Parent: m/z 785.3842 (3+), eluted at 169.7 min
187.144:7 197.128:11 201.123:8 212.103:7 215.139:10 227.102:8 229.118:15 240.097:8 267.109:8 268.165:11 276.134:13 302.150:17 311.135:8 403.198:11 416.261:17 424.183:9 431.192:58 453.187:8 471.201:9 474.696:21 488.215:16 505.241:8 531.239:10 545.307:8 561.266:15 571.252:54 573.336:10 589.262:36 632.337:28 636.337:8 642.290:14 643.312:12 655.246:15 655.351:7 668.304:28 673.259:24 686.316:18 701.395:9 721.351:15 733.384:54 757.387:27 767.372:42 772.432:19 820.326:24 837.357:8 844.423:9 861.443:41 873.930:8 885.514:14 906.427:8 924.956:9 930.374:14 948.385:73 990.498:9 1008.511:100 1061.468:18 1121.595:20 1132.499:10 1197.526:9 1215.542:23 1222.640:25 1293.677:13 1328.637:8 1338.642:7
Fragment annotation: 416.26: y4 | 545.31: y5 +E | 632.34: y6 +S | 733.38: y7 +T | 861.44: y8 +Q | 1008.51: y9 +F | 1121.60: y10 +I | 1222.64: y11 +T | 1293.68: y12 +A | 267.11: b2 +EH | 471.20: b4 +GF | 673.26: b6 +SD | 820.33: b7 +F | 948.39: b8 +Q | 474.70: b8 2+ | 1061.47: b9 +I | 531.24: b9 2+ | 1132.50: b10 +A | 844.42: y8-NH3 | 990.50: y9-H2O | 453.19: b4-H2O | 655.25: b6-H2O | 930.37: b8-H2O | 1215.54: b11-H2O | 1328.64: b12-H2O | 187.14: int TI-CO | 197.13: int TI-H2O | 215.14: int TI | 276.13: int FQ
ID: EHGFSDFQIATIFQTSEAAVR
How sure: 0.99
PTMs: none; Formula: C105H156N28O34; Theoretical neutral mass: 2353.1339 Da; Precursor error: -1.3 ppm; Backbone bonds with an ion: 14 of 20; Precursor neutral mass: 2353.131 Da; Residues whose order the peaks leave open: E1-H2, G3-F4, S5-D6, A18-R21
Probable co-eluting peptide: EQAAEALKLTADDLLAQGIIDR, 3+, precursor 785.42. Ions: 573.34: y5 | 701.40: y6 | 772.43: y7 | 885.51: y8

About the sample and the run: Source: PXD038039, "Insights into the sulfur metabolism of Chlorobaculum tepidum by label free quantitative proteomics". Material from Chlorobaculum tepidum TLS was analysed. Conditions of this sample: material: whole cell lysate; time: 40 hours post incubation. The peptides come from proteins digested with trypsin. Precursors were fragmented using HCD.